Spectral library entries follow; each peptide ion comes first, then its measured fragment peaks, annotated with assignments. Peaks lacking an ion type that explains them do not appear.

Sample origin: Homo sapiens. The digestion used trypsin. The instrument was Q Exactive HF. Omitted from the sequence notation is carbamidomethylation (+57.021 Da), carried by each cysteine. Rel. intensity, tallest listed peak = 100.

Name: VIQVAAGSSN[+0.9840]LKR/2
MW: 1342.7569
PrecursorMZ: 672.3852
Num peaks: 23
101.072 50 Imm-Q
175.120 32 y1
185.165 61 a2
200.139 19 QV-28 internal
213.161 33 b2
228.134 10 QV internal
242.149 25 IQ internal
299.170 9 QVA internal
341.218 100 b3
416.298 65 y3
440.285 9 b4
452.742 8 y9^2+
511.321 5 b5
531.328 6 y4
557.307 30 y11-18^2+
557.802 31 y11-17^2+
618.353 9 y5
762.409 60 y7
833.452 63 y8
904.486 100 y9
1003.551 50 y10
1114.572 8 y11-17
1131.605 18 y11
Estimated probability: 0.99